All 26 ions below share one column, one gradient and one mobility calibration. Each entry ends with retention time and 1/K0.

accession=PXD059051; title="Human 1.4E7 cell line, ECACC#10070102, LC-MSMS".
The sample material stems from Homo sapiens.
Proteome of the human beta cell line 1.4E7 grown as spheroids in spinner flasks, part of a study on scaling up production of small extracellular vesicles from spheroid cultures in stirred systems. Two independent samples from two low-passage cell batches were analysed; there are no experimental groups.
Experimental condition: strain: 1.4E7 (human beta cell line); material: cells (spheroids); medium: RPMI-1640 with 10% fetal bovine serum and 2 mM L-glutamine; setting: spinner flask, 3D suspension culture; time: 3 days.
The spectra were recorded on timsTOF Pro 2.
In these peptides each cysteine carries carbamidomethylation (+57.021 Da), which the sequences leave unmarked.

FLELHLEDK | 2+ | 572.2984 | 25.9 min | 0.900
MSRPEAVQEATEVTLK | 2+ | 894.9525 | 21.0 min | 1.112
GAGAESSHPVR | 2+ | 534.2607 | 4.2 min | 0.830
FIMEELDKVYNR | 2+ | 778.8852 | 31.6 min | 1.070
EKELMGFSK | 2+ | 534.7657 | 14.5 min | 0.846
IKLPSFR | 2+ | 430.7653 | 22.2 min | 0.774
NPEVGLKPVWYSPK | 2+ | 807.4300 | 26.2 min | 1.112
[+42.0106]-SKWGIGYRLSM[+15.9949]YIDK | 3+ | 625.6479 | 30.4 min | 0.913
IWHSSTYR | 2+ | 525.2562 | 8.4 min | 0.857
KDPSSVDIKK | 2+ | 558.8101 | 5.5 min | 0.838
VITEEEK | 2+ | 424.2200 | 5.7 min | 0.755
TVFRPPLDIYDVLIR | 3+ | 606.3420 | 41.4 min | 0.829
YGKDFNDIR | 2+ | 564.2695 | 11.8 min | 0.877
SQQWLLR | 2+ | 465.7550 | 23.7 min | 0.809
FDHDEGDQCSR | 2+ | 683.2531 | 5.2 min | 0.910
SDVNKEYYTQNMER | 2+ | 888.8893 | 12.1 min | 1.062
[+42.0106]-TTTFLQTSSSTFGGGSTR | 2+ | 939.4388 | 33.9 min | 1.166
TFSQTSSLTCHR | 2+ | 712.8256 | 10.6 min | 0.989
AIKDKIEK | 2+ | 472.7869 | 5.4 min | 0.827
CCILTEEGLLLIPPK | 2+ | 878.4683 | 39.2 min | 1.181
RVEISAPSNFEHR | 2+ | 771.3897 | 14.5 min | 1.030
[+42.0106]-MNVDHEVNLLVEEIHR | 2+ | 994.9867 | 40.0 min | 1.213
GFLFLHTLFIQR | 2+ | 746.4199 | 39.7 min | 1.041
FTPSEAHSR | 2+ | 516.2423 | 5.7 min | 0.853
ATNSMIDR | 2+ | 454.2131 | 8.2 min | 0.774
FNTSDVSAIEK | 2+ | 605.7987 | 18.9 min | 0.905